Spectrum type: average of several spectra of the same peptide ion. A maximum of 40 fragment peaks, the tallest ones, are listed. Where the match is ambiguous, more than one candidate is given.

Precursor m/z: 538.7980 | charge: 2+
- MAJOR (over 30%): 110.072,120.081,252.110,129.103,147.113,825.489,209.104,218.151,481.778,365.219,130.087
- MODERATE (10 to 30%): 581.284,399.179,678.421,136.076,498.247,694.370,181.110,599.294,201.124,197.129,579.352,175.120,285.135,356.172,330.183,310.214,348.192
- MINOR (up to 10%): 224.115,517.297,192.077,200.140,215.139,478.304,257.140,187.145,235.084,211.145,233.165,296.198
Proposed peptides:
1. [Carbamyl]-AHFVTIFAK [confident, 99%]
Calculated monoisotopic mass: 1075.5815 Da
Explained intensity: 82%
Bond coverage: 8 of 8
Source protein: Xanthine-guanine phosphoribosyltransferase (gpt, P0A9M5)
Protein positions: 107-115
Taxon: Escherichia coli
Peaks accounted for: immonium H 110.072; immonium F 120.081; y1-H2O 129.103; y1-NH3 130.087; y1 147.113; int(TI-CO) 187.145; int(TI-H2O) 197.129; y2-H2O 200.140; y2-NH3 201.124; int(TI) 215.139; y2 218.151; a2 224.115; b2 252.110; int(HF-CO) 257.140; int(HF) 285.135; y3-NH3 348.192; y3 365.219; b3 399.179; y4 478.304; y8 2+ 481.778; b4 498.247; y5 579.352; b5-H2O 581.284; b5 599.294; y6 678.421; b6-H2O 694.370; y7 825.489

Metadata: Species sampled: Escherichia coli. How were the ions fragmented? By HCD.